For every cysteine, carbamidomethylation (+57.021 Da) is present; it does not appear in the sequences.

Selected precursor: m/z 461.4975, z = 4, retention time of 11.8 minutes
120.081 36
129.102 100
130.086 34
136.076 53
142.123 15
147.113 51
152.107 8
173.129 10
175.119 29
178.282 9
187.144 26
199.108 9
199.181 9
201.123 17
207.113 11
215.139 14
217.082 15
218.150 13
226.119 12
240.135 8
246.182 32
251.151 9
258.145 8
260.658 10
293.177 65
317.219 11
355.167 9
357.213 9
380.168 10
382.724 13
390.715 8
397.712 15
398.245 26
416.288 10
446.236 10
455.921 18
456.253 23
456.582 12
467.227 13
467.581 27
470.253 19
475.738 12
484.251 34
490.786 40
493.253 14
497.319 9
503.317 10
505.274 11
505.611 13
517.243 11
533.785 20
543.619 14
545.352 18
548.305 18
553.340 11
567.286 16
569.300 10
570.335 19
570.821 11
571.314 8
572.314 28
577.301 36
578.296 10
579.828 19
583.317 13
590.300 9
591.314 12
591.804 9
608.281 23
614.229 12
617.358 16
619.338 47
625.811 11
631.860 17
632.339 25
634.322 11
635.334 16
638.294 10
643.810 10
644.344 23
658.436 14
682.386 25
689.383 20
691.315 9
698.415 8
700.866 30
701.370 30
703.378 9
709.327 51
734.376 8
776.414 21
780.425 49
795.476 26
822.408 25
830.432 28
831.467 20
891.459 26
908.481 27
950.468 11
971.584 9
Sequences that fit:
- LTDIHGNALQYNKEVK (very strong)
PTMs: none
Chemical formula: C81H131N23O26
Theoretical neutral mass: 1841.9636 Da
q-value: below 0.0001
Protein: 3'(2'),5'-bisphosphate nucleotidase 1 (Bpnt1, Q9Z0S1)
Residues whose order the peaks leave open: G6-A8, K13-E14
Peak labels: y1-H2O = 129.10, y1-NH3 = 130.09, immonium Y = 136.08, y1 = 147.11, a2 = 187.14, b2 = 215.14, y2 = 246.18, y3-H2O = 357.21, internal-HGNA = 380.17, y6^2 = 390.72, y7-NH3^2 = 446.24, internal-TDIH = 467.23, y12^3 = 467.58, y4 = 503.32, y13^3 = 505.27, y13^3 iso1 = 505.61, y14^3 = 543.62, y15^3 = 577.30, y5 = 617.36, y11^2 = 632.34, y12^2 = 700.87, y12^2 iso1 = 701.37, y6 = 780.43, b8 = 822.41, y7-NH3 = 891.46, y7 = 908.48

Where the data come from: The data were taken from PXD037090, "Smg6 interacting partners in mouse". The sample was sourced from Mus musculus. Sample details: material: chromatoid body from testis; genotype: control (Smg6 floxed, Ngn3-Cre negative); extract: DDX4 immunoprecipitation (chromatoid body isolation). Protease: trypsin. Fragmentation: HCD; instrument: LTQ Orbitrap Elite.